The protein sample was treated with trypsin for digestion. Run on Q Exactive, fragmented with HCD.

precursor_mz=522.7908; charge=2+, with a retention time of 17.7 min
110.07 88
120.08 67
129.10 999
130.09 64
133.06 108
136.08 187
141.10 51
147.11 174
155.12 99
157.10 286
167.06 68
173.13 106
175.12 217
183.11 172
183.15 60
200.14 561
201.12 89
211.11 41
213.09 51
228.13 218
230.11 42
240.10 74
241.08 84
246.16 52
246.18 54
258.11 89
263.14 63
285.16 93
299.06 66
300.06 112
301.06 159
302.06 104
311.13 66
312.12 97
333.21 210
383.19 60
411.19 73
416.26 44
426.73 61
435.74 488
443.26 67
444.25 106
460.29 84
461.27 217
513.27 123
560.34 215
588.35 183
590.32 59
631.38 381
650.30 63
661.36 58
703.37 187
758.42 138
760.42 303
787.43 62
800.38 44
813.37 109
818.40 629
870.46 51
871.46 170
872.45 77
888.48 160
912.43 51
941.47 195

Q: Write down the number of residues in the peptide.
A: 10 residues in total.

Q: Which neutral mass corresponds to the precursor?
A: Using (m/z − 1.00728) × 2, the mass is 1043.567 Da.

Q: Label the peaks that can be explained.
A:
ion	m/z
y1 +K	147.11
y2 +V	246.18
y3 +S	333.21
y4 +Q	461.27
y5 +V	560.34
y6 +A	631.38
y7 +E	760.42
y8 +Q	888.48
b2 +GV	157.10
b3 +Q	285.16
y1-NH3	130.09
y4-H2O	443.26
y4-NH3	444.25
y8-NH3	871.46
y8-H2O(2+)	435.74
a2	129.10
int. QE-CO	230.11
int. QE-H2O	240.10
int. QE	258.11

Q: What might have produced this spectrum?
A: GVQEAVQSVK
Probability correct: 99%
Alternative assignments: none close
Likely also present: NLDDQTIAR [z=2] - y1 175.12, b2 228.13, y2 246.16, y4 460.29, y5 588.35, y6 703.37, b7 800.38, y7 818.40